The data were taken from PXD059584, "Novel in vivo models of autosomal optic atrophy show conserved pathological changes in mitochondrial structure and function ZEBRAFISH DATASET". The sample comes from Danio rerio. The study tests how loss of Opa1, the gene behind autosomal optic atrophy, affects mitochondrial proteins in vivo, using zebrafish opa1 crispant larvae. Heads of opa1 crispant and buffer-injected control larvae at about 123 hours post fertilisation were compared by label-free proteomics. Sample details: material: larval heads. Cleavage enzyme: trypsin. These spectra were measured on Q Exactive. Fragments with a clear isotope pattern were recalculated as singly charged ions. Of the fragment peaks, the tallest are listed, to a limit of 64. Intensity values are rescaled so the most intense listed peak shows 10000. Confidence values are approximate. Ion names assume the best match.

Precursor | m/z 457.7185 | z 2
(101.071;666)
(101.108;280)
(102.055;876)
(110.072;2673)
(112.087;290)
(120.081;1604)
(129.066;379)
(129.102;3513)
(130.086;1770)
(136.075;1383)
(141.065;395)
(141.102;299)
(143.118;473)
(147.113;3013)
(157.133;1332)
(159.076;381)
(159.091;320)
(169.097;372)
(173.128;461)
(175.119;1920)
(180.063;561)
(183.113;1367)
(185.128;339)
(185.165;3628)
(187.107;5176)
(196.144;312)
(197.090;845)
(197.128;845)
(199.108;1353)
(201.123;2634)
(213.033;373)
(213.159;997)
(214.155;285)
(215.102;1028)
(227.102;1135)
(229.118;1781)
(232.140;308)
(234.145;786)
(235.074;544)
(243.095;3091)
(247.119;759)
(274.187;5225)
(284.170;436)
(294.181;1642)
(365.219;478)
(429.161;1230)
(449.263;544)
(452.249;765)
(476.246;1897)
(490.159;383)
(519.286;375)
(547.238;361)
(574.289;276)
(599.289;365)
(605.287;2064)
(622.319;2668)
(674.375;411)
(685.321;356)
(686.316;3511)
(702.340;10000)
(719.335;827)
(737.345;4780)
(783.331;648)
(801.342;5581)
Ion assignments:
101.108	immonium K
120.081	immonium F
129.102	y1-18
130.086	y1-17
147.113	y1
201.123	a2
229.118	b2
294.181	y2
365.219	y3
452.249	y4
599.289	y5
622.319	y6-64
686.316	y6
737.345	y7-64
783.331	y7-18
801.342	y7
Top candidate: IDSM(+15.99)SAFK - 99%
Mods: oxidation on M4
Elemental formula: C39H63N9O14S
Precursor error: +1.0 ppm
Explained intensity: 37%
Bond coverage: 7 of 7
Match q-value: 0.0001
Protein: Collagen alpha-2(VI) chain (col6a2, A0A8M9PVL2)
Species: Danio rerio
Measured neutral mass: 913.422 Da
Residues the ladder does not order: none